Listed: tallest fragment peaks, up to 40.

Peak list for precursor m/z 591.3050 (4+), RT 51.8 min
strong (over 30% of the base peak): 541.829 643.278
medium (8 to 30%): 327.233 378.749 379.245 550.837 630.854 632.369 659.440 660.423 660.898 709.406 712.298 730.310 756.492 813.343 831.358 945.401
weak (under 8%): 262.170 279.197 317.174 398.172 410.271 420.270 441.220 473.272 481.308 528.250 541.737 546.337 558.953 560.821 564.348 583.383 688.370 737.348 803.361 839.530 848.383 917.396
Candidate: R[Label:13C(6)]DYSDSTNPGPPK[Label:2H(4)]T[Phospho]PPIAVQK[Label:2H(4)]
Estimated probability: 99%
Chemical formula: C93[13C]6H151[2H]8N28O36P
Error: -0.2 ppm
Intensity explained: 57%
Organism: Homo sapiens
Neutral mass: 2361.191 Da
Order not fixed by the main ion series: R1-Y3, P9-G10, P11-T14, P16-V19, Q20-K21
Fragment assignments: 262.170 is y2-NH3, 279.197 is y2, 327.233 is PPK[Label:2H(4)] internal, 378.749 is y7++, 420.270 is y8-H3PO4++, 441.220 is b3, 473.272 is y13+++, 481.308 is PGPPK[Label:2H(4)] internal, 528.250 is b4, 583.383 is y11-H3PO4++, 632.369 is y11++, 643.278 is b5, 659.440 is y6, 660.423 is y13-H3PO4++, 709.406 is y13++, 712.298 is b6-H2O, 730.310 is b6, 756.492 is y7, 803.361 is a7, 813.343 is b7-H2O, 831.358 is b7, 839.530 is y8-H3PO4, 945.401 is b8

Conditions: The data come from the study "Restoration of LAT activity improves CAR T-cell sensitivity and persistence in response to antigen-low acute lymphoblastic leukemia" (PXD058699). The sample is from Homo sapiens. Sample conditions: strain: Jurkat (CD22BBz CAR clone) co-incubated with NALM6; material: cells; time: 15 min co-incubation; extract: phosphopeptides (TiO2 and Fe-NTA enrichment); fraction: high pH fraction 5. The proteins had been digested by trypsin. The mass spectrometer used was Q Exactive HF-X, with HCD as the fragmentation method.